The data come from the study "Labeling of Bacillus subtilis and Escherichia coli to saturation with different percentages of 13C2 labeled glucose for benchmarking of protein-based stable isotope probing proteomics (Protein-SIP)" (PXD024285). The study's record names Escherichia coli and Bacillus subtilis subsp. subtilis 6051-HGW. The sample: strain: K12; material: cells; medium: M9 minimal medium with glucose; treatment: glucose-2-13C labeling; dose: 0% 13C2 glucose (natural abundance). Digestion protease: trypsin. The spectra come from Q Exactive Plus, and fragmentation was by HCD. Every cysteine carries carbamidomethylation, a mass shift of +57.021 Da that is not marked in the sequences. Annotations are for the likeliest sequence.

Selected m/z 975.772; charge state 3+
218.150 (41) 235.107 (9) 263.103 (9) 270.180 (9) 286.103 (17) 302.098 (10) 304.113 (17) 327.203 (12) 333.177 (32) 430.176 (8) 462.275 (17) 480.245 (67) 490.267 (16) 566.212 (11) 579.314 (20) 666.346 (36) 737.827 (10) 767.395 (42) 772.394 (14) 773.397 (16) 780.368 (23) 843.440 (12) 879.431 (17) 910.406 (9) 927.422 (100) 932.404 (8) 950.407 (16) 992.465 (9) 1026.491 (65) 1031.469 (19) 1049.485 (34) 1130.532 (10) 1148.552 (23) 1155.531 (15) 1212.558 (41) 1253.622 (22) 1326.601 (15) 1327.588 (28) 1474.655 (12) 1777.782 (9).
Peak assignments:
y2	218.15
y3	333.18
y4	480.25
y5	579.31
y6	666.35
y7	767.40
y8	927.42
y9	1026.49
y10	1155.53
y11	1212.56
y12	1327.59
y13	1474.66
y13++	737.83
y16	1777.78
b3	270.18
b4	327.20
b5	490.27
b9	950.41
b10	1049.49
b11	1148.55
y8-NH3	910.41
b9-H2O	932.40
b10-H2O	1031.47
b11-H2O	1130.53
a5	462.28
DF-CO internal	235.11
DF internal	263.10
STD-H2O internal	286.10
N[Deamidated]GE internal	302.10
STD internal	304.11
Possible identities:
1. GVLGYTEDDVVSTDFN[Deamidated]GEVCTSVFDAK (confidence 95%)
Modifications: deamidation on N16
Calculated monoisotopic mass: 2924.2910 Da
Cleavages seen: 18 of 26
Protein: Glyceraldehyde-3-phosphate dehydrogenase A (gapA, P0A9B4)
Organism: Escherichia coli
Measured neutral mass: 2924.294 Da